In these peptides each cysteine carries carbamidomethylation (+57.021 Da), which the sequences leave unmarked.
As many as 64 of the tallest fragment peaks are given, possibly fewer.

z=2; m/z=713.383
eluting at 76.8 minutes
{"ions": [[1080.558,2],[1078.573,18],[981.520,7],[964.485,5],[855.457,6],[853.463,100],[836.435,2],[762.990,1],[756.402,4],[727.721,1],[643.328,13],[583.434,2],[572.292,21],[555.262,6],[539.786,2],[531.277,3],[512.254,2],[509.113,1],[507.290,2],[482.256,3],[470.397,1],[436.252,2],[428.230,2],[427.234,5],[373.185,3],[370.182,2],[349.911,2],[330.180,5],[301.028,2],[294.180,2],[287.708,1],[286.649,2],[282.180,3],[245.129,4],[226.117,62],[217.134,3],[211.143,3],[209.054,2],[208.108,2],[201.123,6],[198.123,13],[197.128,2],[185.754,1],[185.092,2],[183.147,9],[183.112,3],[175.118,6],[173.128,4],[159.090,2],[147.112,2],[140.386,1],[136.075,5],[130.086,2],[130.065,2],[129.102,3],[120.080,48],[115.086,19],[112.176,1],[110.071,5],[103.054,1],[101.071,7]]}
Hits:
- LSFPQPIAPGGWR (prob. 99%)
Mods: none | Bond coverage: 7 of 12 | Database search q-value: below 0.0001 | Source protein: Aminopeptidase (NITMOv2_0271, A0A0K2G701) | Taxon: Nitrospira moscoviensis | Order not fixed by the main ion series: L1-S2, P6-I7, P9-W12
Peak labels:
101.071 Q immonium
120.080 F immonium
159.090 W immonium
173.128 a2
175.118 y1
183.112 b2-18
183.147 int. PI-28
198.123 int. PQ-28
201.123 b2
211.143 int. PI
217.134 int. FP-28
226.117 int. PQ
245.129 int. FP
282.180 int. PIA
330.180 b3-18
373.185 int. FPQ
427.234 y8^2
436.252 int. PQPI
507.290 int. PQPIA
531.277 y10-17^2
539.786 y10^2
555.262 y5-17
572.292 y5
643.328 y6
836.435 y8-17
853.463 y8
964.485 y9-17
981.520 y9
1078.573 y10

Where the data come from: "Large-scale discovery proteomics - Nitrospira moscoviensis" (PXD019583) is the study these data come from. Source organism: Nitrospira moscoviensis. For digestion, trypsin was used. Spectra were acquired on Q Exactive.